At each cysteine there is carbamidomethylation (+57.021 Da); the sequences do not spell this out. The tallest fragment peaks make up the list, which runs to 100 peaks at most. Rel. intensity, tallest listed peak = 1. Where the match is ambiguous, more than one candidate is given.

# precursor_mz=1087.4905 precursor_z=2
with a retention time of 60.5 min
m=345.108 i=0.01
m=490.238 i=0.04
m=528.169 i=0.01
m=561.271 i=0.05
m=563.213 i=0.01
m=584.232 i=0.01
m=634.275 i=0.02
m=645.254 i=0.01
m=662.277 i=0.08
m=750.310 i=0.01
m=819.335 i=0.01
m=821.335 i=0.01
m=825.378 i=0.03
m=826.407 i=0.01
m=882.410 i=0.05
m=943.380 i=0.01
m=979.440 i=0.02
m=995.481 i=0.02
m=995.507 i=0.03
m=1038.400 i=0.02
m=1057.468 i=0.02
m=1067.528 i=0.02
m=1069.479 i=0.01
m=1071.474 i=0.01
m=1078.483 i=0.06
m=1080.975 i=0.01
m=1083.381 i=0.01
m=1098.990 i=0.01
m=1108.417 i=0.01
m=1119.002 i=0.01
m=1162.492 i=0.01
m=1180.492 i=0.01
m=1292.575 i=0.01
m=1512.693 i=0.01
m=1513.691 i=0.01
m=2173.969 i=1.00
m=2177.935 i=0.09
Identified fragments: 490.238 (y4+), 561.271 (y5+), 825.378 (y7+), 882.410 (y8+), 995.481 (y9+), 1512.693 (y15+), 563.213 (b5+), 662.277 (b6+), 1292.575 (b13+), 645.254 (b6-NH3+), 1078.483 (p-H2O++), 2173.969 (p+), 1513.691 (y15+ isotope)
Candidate: FADDNVSSSNAALGTYASNNR
Certainty: 0.90
PTMs: none; Formula: C89H136N28O36; Calculated mass: 2172.9672 Da; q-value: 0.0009; Protein match: TonB-dependent Receptor Plug Domain (SAMN05444388_10978, A0A1M5S0F2); Position in protein: 895-915; Cleavage: one end was not made by the enzyme; Residues whose order the peaks leave open: F1-N5, S7-A12, T15-Y16, S18-R21

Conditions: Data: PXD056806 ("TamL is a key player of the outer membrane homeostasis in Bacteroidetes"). The sample comes from Flavobacterium johnsoniae. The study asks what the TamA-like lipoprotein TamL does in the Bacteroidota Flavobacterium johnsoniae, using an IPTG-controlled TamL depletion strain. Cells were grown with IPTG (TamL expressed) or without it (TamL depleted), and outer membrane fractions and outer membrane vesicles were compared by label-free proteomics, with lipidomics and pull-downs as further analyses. Sample conditions: medium: CYE medium. The peptides come from proteins digested with trypsin. The mass spectrometer was timsTOF Pro.